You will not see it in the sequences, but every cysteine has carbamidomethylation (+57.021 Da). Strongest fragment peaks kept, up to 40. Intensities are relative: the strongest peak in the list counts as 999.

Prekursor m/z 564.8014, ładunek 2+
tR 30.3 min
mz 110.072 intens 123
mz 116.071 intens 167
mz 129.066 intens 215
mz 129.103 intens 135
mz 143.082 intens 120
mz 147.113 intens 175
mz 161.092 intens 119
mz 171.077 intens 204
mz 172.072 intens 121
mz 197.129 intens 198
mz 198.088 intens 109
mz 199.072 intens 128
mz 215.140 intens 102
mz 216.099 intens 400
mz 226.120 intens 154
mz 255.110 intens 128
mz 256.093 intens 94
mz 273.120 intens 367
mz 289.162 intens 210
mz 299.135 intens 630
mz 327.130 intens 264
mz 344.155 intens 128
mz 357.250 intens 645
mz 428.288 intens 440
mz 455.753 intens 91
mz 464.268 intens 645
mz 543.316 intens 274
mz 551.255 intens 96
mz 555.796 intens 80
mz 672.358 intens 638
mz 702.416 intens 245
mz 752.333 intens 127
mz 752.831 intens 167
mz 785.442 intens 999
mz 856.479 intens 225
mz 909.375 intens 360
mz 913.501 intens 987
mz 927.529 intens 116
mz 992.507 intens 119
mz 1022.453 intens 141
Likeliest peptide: TNGALEDAPLK
Reliability: 99%
Modifications: none | Molecular formula: C48H81N13O18 | Precursor error: +5.3 ppm | Protein match: Filensin (BFSP1, Q12934) | Species: Homo sapiens | Neutral mass: 1127.588 Da | Residues whose order the peaks leave open: T1-N2, P9-L10
Fragment matches: y1+ (147.113), y3+ (357.250), y4+ (428.288), y5+ (543.316), y6+ (672.358), y7+ (785.442), y8+ (856.479), y9+ (913.501), b2+ (216.099), b3+ (273.120), b4+ (344.155), y1-H2O+ (129.103), b2-H2O+ (198.088), b2-NH3+ (199.072), b3-H2O+ (255.110), b3-NH3+ (256.093), b4-NH3+ (327.130), p-H2O++ (555.796), int GA (129.066), int NG (172.072)

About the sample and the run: The sample comes from Homo sapiens. The digest was prepared with trypsin. Spectra were acquired by HCD fragmentation.